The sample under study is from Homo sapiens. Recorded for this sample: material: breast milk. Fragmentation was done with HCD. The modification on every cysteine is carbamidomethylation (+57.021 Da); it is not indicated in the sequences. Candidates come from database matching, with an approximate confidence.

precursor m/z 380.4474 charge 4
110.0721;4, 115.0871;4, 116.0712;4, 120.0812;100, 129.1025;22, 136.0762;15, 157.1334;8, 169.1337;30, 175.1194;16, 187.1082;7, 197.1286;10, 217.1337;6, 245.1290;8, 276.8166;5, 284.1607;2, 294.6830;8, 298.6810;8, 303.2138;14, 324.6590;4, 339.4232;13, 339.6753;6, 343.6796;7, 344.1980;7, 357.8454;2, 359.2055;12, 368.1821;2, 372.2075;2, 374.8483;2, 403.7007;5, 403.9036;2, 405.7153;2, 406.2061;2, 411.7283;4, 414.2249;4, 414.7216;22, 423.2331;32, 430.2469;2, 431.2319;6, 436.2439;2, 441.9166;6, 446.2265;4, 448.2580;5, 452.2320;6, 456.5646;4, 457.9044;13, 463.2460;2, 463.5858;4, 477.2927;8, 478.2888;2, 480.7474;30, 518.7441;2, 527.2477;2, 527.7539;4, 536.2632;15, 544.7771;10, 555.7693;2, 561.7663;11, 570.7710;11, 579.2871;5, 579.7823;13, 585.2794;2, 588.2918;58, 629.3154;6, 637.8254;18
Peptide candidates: {"FPVSQDQEREKR": "confident"}
PTMs: none; Formula: C64H103N21O22; Calculated monoisotopic mass: 1517.7587 Da; Precursor error: +1.2 ppm; Matched intensity: 70%; Organism: Homo sapiens; Observed mass: 1517.760 Da; Residues the ladder does not order: R9-E10
Peak assignments:
* 175.1194 = y1
* 303.2138 = y2
* 294.6830 = y4^2
* 359.2055 = y5^2
* 423.2331 = y6^2
* 480.7474 = y7^2
* 544.7771 = y8^2
* 588.2918 = y9^2
* 637.8254 = y10^2
* 457.9044 = y11^3
* 343.6796 = y11^4
* 245.1290 = b2
* 344.1980 = b3
* 431.2319 = b4
* 414.2249 = y6-18^2
* 414.7216 = y6-17^2
* 536.2632 = y8-17^2
* 579.2871 = y9-18^2
* 579.7823 = y9-17^2
* 629.3154 = y10-17^2
* 217.1337 = a2
* 169.1337 = internal PV-28
* 187.1082 = internal VS
* 197.1286 = internal PV
* 284.1607 = internal PVS
* 527.2477 = internal PVSQD
* 120.0812 = immonium F